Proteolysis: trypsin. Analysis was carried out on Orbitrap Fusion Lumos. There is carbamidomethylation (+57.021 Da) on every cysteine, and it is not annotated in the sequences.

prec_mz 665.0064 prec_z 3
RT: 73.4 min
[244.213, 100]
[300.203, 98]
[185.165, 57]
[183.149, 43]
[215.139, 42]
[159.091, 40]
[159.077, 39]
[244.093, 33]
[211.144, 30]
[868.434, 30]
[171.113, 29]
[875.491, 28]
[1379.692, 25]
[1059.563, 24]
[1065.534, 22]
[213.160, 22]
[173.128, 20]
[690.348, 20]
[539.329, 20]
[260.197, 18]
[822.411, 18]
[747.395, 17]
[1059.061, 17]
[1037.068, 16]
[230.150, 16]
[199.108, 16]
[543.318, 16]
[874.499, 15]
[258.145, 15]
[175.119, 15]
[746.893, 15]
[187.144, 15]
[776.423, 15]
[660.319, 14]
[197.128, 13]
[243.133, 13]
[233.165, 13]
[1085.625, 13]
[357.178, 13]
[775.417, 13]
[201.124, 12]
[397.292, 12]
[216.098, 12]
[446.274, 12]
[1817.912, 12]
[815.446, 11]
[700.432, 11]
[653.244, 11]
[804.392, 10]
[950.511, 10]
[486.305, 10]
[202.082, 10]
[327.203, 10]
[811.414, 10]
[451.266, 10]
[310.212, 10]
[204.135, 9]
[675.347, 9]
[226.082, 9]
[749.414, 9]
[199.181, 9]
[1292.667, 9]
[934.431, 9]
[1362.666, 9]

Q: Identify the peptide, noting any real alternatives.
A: TGVNEISNIDKFNDWLK
Est. probability: 99%
Runners-up: n/a

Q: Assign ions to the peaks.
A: 159.077 = b2 | 159.091 = Imm-W | 230.150 = a3 | 258.145 = b3 | 260.197 = y2 | 357.178 = internal-NEI | 446.274 = y3 | 675.347 = y5 | 690.348 = y11^2 | 746.893 = y12^2 | 747.395 = y12^2+i | 811.414 = y13^2 | 822.411 = y6 | 868.434 = y14^2 | 950.511 = y7 | 1065.534 = y8 | 1292.667 = y10 | 1362.666 = y11-17 | 1379.692 = y11 | 1817.912 = y15-17

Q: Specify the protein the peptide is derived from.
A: Uncharacterized protein (EHI_148090, C4LSX9), residues 361 to 377.